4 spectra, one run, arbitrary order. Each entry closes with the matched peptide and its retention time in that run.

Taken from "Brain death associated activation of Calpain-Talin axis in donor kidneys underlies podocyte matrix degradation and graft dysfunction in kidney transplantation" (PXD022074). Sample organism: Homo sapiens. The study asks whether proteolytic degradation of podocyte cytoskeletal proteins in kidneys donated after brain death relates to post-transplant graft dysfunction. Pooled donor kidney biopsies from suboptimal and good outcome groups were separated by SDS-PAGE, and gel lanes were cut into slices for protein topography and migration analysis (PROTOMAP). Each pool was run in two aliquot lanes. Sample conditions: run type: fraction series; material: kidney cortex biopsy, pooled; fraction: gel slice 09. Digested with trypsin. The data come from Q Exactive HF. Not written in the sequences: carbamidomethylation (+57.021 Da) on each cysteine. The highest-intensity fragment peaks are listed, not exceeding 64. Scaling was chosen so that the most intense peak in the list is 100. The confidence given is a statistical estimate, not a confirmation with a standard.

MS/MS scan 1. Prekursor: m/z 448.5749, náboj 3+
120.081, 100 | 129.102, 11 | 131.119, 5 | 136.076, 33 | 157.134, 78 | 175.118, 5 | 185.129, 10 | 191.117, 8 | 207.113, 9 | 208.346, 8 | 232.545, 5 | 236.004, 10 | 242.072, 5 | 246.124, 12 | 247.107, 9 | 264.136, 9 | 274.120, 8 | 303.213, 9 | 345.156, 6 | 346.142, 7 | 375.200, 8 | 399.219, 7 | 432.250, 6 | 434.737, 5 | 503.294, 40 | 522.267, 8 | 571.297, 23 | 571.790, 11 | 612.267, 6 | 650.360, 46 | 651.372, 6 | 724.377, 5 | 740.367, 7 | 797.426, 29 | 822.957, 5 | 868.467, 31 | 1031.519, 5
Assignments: 303.213 -> y2 +RK, 432.250 -> y3 +E, 503.294 -> y4 +A, 650.360 -> y5 +F, 797.426 -> y6 +F, 399.219 -> y6^2+, 868.467 -> y7 +A, 434.737 -> y7^2+, 1031.519 -> y8 +Y, 185.129 -> b2 +AL, 129.102 -> y1-H2O, 571.297 -> y9-H2O^2+, 571.790 -> y9-NH3^2+, 157.134 -> a2, 120.081 -> imm(F), 136.076 -> imm(Y)
Peptide matches:
- ALQYAFFAERK, probability 99%
Eluted at 45.9 min

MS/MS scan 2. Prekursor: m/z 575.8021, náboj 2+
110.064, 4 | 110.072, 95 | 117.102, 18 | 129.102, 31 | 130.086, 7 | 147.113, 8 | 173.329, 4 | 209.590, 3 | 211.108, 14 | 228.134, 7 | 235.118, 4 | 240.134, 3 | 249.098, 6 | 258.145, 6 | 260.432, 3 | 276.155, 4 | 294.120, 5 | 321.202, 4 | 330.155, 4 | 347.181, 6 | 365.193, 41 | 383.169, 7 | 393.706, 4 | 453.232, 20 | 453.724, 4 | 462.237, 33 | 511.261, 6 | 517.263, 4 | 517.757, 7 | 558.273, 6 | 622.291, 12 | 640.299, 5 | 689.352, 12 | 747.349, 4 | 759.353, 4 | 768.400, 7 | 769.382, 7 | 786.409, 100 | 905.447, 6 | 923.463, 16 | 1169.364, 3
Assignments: 147.113 -> y1 +K, 276.155 -> y2 +E, 689.352 -> y6, 786.409 -> y7 +P, 393.706 -> y7^2+, 923.463 -> y8 +H, 228.134 -> b2 +VQ, 365.193 -> b3 +H, 462.237 -> b4 +P, 747.349 -> b7 +NGN, 129.102 -> y1-H2O, 130.086 -> y1-NH3, 258.145 -> y2-H2O, 768.400 -> y7-H2O, 769.382 -> y7-NH3, 905.447 -> y8-H2O, 453.232 -> y8-H2O^2+, 453.724 -> y8-NH3^2+, 517.263 -> y9-H2O^2+, 517.757 -> y9-NH3^2+, 211.108 -> b2-NH3, 347.181 -> b3-H2O, 558.273 -> b5-H2O, 235.118 -> int HP, 383.169 -> int PNGN, 511.261 -> int PNGNK, 640.299 -> int PNGNKE, 110.072 -> imm(H)
Peptide matches:
- VQHPNGNKEK, probability 99%
Eluted at 17.3 min

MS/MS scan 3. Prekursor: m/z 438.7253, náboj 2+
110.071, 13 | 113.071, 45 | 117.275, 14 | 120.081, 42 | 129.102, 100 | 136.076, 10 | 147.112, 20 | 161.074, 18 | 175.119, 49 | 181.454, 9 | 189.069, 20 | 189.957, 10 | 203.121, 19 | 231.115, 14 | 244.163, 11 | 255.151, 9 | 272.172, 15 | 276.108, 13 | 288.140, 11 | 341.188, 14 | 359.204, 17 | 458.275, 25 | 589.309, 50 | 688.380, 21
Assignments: 175.119 -> y1 +R, 272.172 -> y2 +P, 359.204 -> y3 +S, 458.275 -> y4 +V, 589.309 -> y5 +M, 688.380 -> y6 +V, 189.069 -> b2 +GM, 288.140 -> b3 +V, 341.188 -> y3-H2O, 161.074 -> a2, 203.121 -> int MV-CO, 231.115 -> int MV
Peptide matches:
- GMVMVSPR, probability 99%
Eluted at 35.3 min

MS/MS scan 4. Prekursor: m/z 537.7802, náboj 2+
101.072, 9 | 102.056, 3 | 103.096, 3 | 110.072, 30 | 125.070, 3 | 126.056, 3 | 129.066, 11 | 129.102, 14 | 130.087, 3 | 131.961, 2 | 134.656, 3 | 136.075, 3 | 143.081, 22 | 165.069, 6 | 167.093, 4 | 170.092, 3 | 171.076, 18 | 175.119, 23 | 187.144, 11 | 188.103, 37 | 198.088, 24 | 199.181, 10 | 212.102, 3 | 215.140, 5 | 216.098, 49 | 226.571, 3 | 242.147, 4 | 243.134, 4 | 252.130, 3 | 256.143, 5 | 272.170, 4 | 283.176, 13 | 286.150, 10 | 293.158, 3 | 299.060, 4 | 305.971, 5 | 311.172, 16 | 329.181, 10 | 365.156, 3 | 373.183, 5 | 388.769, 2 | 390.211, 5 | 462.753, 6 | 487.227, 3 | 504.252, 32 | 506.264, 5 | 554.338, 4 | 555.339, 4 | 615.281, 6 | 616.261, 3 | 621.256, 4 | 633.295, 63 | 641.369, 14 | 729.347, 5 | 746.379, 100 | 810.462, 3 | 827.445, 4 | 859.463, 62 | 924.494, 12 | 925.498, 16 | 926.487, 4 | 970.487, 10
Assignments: 175.119 -> y1 +R, 390.211 -> y3 +SQ, 504.252 -> y4 +N, 633.295 -> y5 +E, 746.379 -> y6 +L, 859.463 -> y7 +L, 216.098 -> b2 +NT, 329.181 -> b3 +L, 286.150 -> y2-NH3, 373.183 -> y3-NH3, 487.227 -> y4-NH3, 615.281 -> y5-H2O, 729.347 -> y6-NH3, 198.088 -> b2-H2O, 311.172 -> b3-H2O, 188.103 -> a2, 187.144 -> int TL-CO, 215.140 -> int TL, 243.134 -> int LE, 101.072 -> imm(Q), 102.056 -> imm(E)
Peptide matches:
- NTLLENSQR, probability 99%
Eluted at 28.7 min